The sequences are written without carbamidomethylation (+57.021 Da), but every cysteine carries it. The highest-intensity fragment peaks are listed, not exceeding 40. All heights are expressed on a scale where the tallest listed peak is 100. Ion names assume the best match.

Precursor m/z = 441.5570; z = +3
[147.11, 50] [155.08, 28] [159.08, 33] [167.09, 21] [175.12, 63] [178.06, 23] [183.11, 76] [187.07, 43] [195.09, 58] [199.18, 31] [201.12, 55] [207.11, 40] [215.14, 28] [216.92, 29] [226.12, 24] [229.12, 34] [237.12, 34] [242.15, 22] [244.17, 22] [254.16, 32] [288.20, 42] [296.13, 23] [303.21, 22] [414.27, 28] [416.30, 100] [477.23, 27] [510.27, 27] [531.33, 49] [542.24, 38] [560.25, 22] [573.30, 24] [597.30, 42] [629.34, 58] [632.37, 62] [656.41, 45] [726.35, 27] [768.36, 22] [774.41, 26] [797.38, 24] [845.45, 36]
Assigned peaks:
- y1 +K, 147.11
- y2 +R, 303.21
- y3 +I, 416.30
- y4 +D, 531.33
- y5 +T, 632.37
- b2 +GH, 195.09
- b3 +T, 296.13
- b5 +YT, 560.25
- b5-H2O, 542.24
- a2, 167.09
Proposed peptide: GHTYTMTDIRK [confident, 99%]
Molecular formula: C56H91N17O18S
Error: +3.2 ppm
Share of listed intensity explained: 30%
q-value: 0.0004
Source protein: Calpain-6 (CAPN6, E1BJ18)

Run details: This one is from Bos taurus. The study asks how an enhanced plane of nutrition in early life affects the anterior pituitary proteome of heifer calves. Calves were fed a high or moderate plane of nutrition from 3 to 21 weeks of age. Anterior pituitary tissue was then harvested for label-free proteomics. Sample details: material: anterior pituitary; time: 21 weeks of age. Proteins were digested with trypsin. Data were collected with HCD fragmentation on Q Exactive HF.